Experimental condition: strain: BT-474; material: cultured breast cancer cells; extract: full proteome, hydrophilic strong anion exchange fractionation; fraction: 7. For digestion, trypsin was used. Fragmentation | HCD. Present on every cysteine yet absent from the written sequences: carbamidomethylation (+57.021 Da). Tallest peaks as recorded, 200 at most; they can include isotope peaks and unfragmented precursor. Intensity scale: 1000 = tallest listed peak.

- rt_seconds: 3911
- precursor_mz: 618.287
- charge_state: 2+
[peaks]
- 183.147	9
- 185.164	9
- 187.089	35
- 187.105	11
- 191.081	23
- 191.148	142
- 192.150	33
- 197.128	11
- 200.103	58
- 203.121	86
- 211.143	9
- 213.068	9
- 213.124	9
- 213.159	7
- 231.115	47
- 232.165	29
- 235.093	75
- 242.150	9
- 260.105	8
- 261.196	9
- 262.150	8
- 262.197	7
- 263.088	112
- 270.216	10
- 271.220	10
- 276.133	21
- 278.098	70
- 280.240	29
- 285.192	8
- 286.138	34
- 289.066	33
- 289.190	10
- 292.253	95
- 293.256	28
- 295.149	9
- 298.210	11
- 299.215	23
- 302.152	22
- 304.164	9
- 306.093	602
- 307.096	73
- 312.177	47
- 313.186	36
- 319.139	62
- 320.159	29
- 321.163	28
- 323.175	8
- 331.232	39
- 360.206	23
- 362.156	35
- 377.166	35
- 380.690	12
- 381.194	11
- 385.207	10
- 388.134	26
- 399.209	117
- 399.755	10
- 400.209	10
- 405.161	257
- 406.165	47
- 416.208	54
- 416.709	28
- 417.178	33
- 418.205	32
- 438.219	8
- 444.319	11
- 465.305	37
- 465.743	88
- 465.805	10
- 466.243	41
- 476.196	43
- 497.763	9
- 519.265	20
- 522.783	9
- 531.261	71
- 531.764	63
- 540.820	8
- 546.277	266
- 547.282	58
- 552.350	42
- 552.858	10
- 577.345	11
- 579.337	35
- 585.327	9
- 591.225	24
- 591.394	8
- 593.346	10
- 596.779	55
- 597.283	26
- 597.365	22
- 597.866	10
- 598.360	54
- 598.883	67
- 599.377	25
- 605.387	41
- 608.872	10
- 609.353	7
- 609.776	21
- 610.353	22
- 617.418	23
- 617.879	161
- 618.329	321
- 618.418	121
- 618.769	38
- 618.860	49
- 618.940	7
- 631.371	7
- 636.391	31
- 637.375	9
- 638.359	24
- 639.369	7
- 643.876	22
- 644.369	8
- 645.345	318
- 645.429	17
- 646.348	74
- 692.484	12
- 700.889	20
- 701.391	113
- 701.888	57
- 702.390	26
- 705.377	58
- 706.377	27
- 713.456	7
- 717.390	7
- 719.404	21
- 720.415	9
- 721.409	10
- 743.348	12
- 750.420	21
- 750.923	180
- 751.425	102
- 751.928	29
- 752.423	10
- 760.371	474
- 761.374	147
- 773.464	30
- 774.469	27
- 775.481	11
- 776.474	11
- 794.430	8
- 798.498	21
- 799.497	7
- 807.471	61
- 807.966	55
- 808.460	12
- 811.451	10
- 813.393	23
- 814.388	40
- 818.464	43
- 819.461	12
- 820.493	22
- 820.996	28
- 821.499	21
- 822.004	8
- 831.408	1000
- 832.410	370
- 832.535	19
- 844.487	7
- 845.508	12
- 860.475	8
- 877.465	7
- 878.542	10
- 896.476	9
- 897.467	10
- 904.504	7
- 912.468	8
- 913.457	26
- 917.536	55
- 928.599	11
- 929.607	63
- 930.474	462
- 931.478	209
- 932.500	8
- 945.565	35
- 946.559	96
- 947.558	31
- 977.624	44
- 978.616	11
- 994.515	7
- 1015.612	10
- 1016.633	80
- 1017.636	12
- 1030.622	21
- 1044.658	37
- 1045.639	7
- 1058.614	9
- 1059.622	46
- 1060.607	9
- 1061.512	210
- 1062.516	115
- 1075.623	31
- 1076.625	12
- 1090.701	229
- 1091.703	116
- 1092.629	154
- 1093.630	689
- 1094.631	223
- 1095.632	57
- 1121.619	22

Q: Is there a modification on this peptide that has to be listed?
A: Yes. What should be reported: carbamylation on the N-terminus.

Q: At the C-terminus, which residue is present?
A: That is arginine (R).

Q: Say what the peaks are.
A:
y2: 312.18
y3: 399.21
y4: 546.28
y5: 645.35
y5++: 323.18
y6: 760.37
y6++: 380.69
y7: 831.41
y7++: 416.21
y8: 930.47
y8++: 465.74
y9: 1061.51
y9++: 531.26
b2: 306.09
b3: 405.16
b4: 476.20
b5: 591.23
y2-NH3: 295.15
y6-NH3: 743.35
y7-H2O: 813.39
y7-NH3: 814.39
y8-H2O: 912.47
y8-NH3: 913.46
a2: 278.10
a3: 377.17
precursor-NH3++: 609.78
int(MV-CO): 203.12
int(MV): 231.12
int(VAD): 286.14
int(MVA): 302.15
int(VADV): 385.21
int(MVAD): 417.18
b2 isotope: 307.10
y6++ isotope: 381.19
y3 isotope: 400.21
b3 isotope: 406.17
y7++ isotope: 416.71
y8++ isotope: 466.24
y9++ isotope: 531.76
y4 isotope: 547.28
y5 isotope: 646.35
y6 isotope: 761.37
y7 isotope: 832.41
y8 isotope: 931.48
y9 isotope: 1062.52

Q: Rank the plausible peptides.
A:
#1 [Carbamyl]-MMVADVFSHR (prob. 0.99)

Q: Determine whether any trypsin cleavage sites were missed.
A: None were missed.